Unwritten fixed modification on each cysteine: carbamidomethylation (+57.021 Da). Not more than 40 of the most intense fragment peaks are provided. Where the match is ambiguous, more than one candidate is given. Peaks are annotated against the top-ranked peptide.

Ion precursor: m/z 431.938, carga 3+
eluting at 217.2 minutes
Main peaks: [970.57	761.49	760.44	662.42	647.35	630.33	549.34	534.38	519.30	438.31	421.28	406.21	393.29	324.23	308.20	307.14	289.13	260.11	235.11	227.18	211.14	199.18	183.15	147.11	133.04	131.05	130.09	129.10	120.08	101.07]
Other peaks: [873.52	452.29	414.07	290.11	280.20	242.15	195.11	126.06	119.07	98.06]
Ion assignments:
101.07,imm. Q
129.10,y1-H2O
130.09,y1-NH3
133.04,imm. C(cam)
147.11,y1
183.15,int. LP-CO
195.11,int. PP
199.18,a2
211.14,int. LP
227.18,b2
242.15,int. LQ
260.11,int. VC
289.13,y2-H2O
290.11,y2-NH3
307.14,y2
308.20,int. LPP
324.23,b3
393.29,a4
406.21,y3
421.28,b4
452.29,int. PLLQ
519.30,y4
549.34,int. PPLLQ
630.33,y5-NH3
647.35,y5
662.42,int. PPLLQI
760.44,y6
873.52,y7
970.57,y8
Peptide call: LLPPLLQIVCK
Chance of being right: 99%
Modified residues: only the fixed ones
Formula: C61H108N14O14S
Calculated mass: 1292.7890 Da
Matched intensity: 85%
Backbone bonds with an ion: 9 of 10
Species: Homo sapiens
Observed mass: 1292.792 Da
Order not shown by the fragments: none

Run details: The sample comes from Homo sapiens. The sample: material: cell line; strain: JHOS4. Cleavage enzyme: trypsin. Fragmentation used: HCD.